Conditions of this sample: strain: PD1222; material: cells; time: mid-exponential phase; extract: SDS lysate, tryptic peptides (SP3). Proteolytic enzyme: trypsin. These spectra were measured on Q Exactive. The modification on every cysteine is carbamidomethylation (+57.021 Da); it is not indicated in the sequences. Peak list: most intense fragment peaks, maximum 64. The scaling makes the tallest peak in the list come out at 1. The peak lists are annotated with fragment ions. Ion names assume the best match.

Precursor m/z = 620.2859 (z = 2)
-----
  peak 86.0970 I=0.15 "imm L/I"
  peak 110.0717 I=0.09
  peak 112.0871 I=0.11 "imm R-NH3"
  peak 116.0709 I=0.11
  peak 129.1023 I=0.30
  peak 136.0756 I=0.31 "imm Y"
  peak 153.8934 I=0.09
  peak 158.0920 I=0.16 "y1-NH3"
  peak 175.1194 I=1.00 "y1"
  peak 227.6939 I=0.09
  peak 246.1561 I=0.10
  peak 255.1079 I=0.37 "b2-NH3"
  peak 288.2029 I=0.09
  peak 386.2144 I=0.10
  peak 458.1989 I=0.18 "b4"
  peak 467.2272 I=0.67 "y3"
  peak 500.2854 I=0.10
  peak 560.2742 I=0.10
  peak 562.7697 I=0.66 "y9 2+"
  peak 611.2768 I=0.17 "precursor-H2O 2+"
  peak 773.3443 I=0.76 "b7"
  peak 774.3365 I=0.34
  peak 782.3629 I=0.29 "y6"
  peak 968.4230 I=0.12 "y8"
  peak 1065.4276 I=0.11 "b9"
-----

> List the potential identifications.
DRADLSDYER (secure, 99%)

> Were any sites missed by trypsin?
1, namely after R2.

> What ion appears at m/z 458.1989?
The ion b4 accounts for m/z 458.1989: the first 4 residues (DRAD), charge 1+.

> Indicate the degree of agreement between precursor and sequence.
Expected m/z 620.2836; deviation +3.6 ppm.